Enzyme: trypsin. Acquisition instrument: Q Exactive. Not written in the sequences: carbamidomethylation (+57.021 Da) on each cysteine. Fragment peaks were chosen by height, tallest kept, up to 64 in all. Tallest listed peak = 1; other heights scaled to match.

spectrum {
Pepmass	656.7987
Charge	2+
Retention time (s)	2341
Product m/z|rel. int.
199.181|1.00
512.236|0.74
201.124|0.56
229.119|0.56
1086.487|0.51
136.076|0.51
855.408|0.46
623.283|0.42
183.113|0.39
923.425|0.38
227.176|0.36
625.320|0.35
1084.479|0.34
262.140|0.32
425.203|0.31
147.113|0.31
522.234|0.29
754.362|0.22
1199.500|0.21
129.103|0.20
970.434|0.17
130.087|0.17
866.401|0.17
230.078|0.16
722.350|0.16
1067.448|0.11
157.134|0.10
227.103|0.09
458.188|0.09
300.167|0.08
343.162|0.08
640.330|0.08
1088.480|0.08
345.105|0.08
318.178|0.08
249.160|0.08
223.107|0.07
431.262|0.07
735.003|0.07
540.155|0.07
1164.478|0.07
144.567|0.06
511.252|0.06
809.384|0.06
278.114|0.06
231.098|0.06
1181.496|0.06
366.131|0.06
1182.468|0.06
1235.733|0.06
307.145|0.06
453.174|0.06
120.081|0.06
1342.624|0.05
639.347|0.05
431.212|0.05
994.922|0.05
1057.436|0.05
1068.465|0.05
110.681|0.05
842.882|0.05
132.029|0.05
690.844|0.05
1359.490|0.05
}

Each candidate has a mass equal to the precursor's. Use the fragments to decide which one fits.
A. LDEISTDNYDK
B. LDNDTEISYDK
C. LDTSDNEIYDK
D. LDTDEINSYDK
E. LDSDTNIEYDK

Option: B; peptide: LDNDTEISYDK.

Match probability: 0.99
Fragment assignments:
129.103 → y1-H2O
130.087 → y1-NH3
136.076 → immonium Y
147.113 → y1
201.124 → a2
229.119 → b2
230.078 → int. DN
231.098 → int. TE
262.140 → y2
343.162 → b3
345.105 → int. DND
366.131 → int. SYD
425.203 → y3
431.212 → int. TEIS
458.188 → b4
512.236 → y4
625.320 → y5
754.362 → y6
855.408 → y7
970.434 → y8
1067.448 → y9-NH3
1084.479 → y9
1181.496 → y10-H2O
1199.500 → y10
Likely also present: IIYGGSVTGGTCK/2 at m/z 656.83, with b2 227.176, y2 307.145, y5 522.234, y6 623.283, y7 722.350, y8 809.384, y9 866.401, y10 923.425, y11 1086.487